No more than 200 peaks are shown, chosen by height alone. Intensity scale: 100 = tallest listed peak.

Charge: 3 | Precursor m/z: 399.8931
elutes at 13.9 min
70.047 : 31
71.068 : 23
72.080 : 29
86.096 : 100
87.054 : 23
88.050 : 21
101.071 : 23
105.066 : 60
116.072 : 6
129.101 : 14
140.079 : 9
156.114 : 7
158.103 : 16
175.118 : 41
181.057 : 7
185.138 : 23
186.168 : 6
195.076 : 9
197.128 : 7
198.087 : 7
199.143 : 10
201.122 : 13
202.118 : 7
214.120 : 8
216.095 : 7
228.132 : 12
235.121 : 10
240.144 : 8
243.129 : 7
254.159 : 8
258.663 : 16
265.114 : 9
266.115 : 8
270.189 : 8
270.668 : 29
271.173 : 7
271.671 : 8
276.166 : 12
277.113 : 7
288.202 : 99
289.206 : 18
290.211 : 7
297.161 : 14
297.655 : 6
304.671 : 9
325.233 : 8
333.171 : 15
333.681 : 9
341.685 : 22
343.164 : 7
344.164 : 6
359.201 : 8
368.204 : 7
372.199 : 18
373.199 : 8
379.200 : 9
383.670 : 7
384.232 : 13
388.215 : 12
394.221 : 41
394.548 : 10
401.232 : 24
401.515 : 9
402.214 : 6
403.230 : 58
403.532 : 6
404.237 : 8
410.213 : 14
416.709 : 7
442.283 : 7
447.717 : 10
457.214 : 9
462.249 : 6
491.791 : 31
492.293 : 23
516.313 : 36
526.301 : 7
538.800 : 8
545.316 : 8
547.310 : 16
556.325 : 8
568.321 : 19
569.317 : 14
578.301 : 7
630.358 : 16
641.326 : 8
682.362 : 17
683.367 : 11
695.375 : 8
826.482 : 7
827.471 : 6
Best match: SQRPVNLDLR
Reliability: 99%
Modifications: none; Formula: C50H88N18O16; Monoisotopic mass: 1196.6626 Da; Mass error: -4.2 ppm; Cleavages seen: 7 of 9; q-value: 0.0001; Observed mass: 1196.657 Da
Peaks accounted for: Imm-V 72.080, Imm-L/I 86.096, Imm-N 87.054, Imm-Q 101.071, y1+ 175.118, int. PV 197.128, b2-H2O+ 198.087, y3++ 202.118, int. VN 214.120, b2+ 216.095, int. NL 228.132, int. RP 254.159, y4++ 258.663, y2-NH3+ 271.173, y7+++ 276.166, y2+ 288.202, y2+ M+1 289.206, y2+ M+2 290.211, b6-NH3++ 333.171, b6++ 341.685, b3+ 372.199, b3+ M+1 373.199, parent-NH3+++ 394.221, y3+ 403.230, y3+ M+1 404.237, y8++ 491.791, y8++ M+1 492.293, y4+ 516.313, y9-NH3++ 547.310, b5+ 568.321, y5+ 630.358, b6+ 682.362, b6+ M+1 683.367, y7+ 826.482

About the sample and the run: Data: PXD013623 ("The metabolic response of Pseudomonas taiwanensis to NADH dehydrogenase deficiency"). Biological source: Pseudomonas taiwanensis. The sample: strain: VLB120; material: cells. Proteins were cut into peptides with trypsin. MS used: 6550 iFunnel Q-TOF LC/MS.